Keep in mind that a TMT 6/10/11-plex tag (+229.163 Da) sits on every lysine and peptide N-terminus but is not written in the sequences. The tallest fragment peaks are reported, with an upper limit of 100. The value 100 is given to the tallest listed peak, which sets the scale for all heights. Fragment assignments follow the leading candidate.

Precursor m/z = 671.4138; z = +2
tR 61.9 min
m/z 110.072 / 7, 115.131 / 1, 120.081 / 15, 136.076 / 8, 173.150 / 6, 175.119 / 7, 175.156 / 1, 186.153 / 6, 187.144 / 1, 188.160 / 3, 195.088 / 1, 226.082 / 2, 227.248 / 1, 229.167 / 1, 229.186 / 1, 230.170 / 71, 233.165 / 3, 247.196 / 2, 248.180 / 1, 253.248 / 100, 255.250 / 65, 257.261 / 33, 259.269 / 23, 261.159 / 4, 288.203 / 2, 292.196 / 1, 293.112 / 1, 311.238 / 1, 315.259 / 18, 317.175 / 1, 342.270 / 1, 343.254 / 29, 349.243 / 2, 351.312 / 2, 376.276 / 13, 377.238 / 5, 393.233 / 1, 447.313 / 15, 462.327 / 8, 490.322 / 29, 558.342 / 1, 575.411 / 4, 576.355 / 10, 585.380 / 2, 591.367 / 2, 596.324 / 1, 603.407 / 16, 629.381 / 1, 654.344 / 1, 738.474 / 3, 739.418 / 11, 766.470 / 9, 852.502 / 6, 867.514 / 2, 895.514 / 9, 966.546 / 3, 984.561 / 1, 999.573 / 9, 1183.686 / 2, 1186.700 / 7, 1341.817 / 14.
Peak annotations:
y1: 376.276
y2: 447.313
y3: 576.355
y4: 739.418
y5: 852.502
y6: 999.573
b1: 343.254
b2: 490.322
b3: 603.407
b4: 766.470
b5: 895.514
b6: 966.546
y3-H2O: 558.342
a1: 315.259
a2: 462.327
a3: 575.411
a4: 738.474
a5: 867.514
precursor: 1341.817
immonium F: 120.081
immonium Y: 136.076
cleaved tag: 230.170
Matches: {"LFLYEAK": "very high, 99%"}
Modified residues: only the fixed ones
Elemental formula: C60[13C]8H106N10[15N]2O15
Calculated monoisotopic mass: 1340.8110 Da
Intensity explained: 50%
Bonds covered: 6 of 6
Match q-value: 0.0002
Protein: Eukaryotic translation initiation factor 3 subunit L (KIW84_050768, A0A9D5ACW5)
Organism: Pisum sativum
Observed mass: 1340.813 Da
Order not fixed by the main ion series: none

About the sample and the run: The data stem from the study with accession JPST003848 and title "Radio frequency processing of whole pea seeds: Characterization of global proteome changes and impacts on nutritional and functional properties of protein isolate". Sample source (organism): Lathyrus oleraceus subsp. oleraceus. Recorded for this sample: material: seed protein isolate. The proteins were cleaved with trypsin. Recorded on Q Exactive.